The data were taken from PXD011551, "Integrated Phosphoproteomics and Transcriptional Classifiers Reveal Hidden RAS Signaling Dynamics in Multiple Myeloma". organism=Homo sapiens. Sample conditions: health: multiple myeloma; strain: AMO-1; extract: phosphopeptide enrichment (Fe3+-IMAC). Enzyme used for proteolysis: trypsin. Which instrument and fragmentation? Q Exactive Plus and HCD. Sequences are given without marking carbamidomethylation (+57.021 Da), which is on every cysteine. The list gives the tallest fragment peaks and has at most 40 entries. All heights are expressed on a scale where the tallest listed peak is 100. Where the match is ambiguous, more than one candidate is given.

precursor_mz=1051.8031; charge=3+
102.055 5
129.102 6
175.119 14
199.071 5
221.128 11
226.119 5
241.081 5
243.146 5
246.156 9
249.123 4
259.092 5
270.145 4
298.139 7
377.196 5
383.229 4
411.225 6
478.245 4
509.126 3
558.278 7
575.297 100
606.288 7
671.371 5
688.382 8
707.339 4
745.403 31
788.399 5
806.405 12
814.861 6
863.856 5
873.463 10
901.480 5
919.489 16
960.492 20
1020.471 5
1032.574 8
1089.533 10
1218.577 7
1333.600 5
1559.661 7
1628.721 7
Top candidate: TFNKDTVIIVS[Phospho]EPS[Phospho]EDEESQGLPTMAR, 90%
PTMs: phosphorylation on S11 and phosphorylation on S14; Formula: C127H207N33O54P2S; Calculated mass: 3152.3662 Da; Matched intensity: 85%; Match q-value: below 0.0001
Fragment matches: Imm-E 102.055, y1+ 175.119, a2+ 221.128, internal-EE-H2O 241.081, internal-NK 243.146, y2+ 246.156, b2+ 249.123, internal-EE 259.092, y3+ 377.196, y4+ 478.245, internal-PS[Phospho]ED 509.126, y5+ 575.297, b5+ 606.288, y6+ 688.382, b6+ 707.339, y7+ 745.403, b7-H2O+ 788.399, b7+ 806.405, y15-H3PO4++ 814.861, y15++ 863.856, y8+ 873.463, b8-H2O+ 901.480, b8+ 919.489, y9+ 960.492, b9+ 1032.574, y10+ 1089.533, y11+ 1218.577, y12+ 1333.600, y15-H3PO4+ 1628.721